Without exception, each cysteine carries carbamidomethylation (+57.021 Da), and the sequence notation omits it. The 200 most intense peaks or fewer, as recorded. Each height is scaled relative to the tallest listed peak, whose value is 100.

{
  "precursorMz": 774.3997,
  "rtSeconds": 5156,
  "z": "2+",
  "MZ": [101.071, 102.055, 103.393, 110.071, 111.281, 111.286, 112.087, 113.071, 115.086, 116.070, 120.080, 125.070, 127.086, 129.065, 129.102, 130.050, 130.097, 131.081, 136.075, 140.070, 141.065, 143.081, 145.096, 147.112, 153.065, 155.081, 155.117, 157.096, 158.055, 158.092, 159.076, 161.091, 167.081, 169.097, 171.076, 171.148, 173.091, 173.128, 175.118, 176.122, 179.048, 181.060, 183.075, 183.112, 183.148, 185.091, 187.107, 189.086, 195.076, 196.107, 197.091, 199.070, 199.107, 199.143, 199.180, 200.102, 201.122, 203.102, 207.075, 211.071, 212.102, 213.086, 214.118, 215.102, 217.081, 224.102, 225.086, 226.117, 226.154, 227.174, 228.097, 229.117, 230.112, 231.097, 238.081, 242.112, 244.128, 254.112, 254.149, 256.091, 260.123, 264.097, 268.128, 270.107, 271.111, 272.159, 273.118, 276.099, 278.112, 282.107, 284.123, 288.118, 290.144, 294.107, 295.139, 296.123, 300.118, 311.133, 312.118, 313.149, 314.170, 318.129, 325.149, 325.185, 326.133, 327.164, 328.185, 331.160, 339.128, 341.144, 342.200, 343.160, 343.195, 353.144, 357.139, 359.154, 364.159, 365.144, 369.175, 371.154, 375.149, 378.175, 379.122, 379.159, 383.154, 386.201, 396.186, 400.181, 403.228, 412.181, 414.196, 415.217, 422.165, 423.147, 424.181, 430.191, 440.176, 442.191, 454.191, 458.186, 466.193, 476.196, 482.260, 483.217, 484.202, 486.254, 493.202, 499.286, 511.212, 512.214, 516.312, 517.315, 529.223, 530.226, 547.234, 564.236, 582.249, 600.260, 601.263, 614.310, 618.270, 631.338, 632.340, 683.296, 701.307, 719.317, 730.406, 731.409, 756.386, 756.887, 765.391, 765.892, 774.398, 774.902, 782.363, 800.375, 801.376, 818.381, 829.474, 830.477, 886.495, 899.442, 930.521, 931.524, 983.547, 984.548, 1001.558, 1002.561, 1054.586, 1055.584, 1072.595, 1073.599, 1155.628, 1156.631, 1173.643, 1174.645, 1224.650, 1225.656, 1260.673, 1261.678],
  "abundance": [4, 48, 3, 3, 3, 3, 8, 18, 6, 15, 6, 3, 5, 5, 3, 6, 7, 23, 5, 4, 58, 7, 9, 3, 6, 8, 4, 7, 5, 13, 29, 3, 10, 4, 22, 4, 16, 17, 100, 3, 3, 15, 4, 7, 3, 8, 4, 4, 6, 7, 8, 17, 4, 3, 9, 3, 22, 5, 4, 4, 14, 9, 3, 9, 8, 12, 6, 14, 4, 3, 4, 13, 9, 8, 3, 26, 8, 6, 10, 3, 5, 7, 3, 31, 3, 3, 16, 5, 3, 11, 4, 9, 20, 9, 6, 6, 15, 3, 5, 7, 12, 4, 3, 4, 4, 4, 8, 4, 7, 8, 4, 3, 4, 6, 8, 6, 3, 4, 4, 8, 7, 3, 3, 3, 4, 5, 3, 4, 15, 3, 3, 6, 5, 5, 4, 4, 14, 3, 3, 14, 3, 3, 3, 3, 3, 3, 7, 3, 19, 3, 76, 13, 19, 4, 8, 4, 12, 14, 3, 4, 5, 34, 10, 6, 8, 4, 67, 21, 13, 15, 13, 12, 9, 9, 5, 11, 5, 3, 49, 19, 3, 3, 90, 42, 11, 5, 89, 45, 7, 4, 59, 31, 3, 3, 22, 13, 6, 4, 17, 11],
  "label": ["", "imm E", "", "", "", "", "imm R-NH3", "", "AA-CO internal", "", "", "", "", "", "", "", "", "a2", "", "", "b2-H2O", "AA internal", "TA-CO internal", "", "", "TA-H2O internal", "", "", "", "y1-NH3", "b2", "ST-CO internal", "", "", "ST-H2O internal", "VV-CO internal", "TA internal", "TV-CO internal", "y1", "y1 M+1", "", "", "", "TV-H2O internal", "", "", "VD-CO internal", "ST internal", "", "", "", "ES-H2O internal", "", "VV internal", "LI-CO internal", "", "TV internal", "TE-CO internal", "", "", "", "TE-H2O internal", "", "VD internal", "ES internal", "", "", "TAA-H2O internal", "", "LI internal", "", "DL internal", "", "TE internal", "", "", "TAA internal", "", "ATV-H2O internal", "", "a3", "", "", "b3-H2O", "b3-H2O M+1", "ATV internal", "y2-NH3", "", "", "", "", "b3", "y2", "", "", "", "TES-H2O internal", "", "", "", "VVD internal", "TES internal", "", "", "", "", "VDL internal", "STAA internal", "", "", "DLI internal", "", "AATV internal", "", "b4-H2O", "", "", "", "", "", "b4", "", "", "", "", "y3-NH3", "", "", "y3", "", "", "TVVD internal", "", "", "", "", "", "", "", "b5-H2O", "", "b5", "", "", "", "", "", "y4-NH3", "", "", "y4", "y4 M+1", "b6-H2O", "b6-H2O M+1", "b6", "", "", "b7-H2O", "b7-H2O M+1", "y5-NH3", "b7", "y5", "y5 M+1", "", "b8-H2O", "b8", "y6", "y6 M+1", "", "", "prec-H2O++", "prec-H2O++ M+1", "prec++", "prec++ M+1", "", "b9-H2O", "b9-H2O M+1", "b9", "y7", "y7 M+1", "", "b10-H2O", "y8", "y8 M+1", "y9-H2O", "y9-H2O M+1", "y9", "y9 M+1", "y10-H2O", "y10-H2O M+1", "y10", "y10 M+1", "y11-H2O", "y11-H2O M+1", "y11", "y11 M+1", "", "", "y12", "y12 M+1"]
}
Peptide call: GTESTAATVVDLIDR - 0.99
Mass error: +0.6 ppm
Bonds covered: 13 of 14
Measured neutral mass: 1546.785 Da
Order not shown by the fragments: G1-T2

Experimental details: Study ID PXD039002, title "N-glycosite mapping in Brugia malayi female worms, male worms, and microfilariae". This one is from Brugia malayi. Sample details: material: microfilariae; time: microfilariae; treatment: PNGase F deglycosylation in 18O water; extract: total tryptic peptides (no enrichment). Enzyme: trypsin. These are HCD spectra acquired on Q Exactive.